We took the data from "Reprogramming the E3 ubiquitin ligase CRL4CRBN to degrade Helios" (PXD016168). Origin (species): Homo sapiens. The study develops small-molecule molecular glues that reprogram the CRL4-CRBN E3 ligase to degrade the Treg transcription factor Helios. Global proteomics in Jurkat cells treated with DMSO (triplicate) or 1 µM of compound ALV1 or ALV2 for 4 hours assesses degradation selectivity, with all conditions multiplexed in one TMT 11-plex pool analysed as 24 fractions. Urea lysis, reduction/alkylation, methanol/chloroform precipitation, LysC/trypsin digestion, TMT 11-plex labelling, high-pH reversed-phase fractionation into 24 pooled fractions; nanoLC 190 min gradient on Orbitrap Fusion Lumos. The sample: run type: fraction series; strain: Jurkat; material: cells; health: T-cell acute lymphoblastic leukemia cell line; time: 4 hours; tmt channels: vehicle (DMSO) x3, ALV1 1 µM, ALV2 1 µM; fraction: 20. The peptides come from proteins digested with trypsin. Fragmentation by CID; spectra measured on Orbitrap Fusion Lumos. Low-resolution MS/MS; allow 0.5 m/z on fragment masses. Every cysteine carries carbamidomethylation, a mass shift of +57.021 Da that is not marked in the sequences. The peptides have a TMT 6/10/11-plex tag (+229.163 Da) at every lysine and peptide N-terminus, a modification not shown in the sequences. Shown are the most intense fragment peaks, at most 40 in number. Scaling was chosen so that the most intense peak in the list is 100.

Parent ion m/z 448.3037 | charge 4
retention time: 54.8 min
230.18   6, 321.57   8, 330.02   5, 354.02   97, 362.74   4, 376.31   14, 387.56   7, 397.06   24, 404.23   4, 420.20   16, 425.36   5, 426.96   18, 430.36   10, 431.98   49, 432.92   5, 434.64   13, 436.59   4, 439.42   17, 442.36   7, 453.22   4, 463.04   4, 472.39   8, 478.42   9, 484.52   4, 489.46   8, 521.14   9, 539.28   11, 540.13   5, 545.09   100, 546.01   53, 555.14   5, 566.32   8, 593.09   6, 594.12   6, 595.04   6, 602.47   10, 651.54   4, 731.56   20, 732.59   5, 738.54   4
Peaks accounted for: y1 at 376.31, y2 at 489.46, y4 at 731.56, b4³⁺ at 397.06, b5²⁺ at 651.54, y2-NH3 or b6³⁺ at 472.39, y3 or y6²⁺ at 602.47, y4 13C at 732.59
Rank 1: KKDELLK - very likely, 95%
Modified residues: only the fixed ones
Intensity explained: 15%
Bonds covered: 4 of 6
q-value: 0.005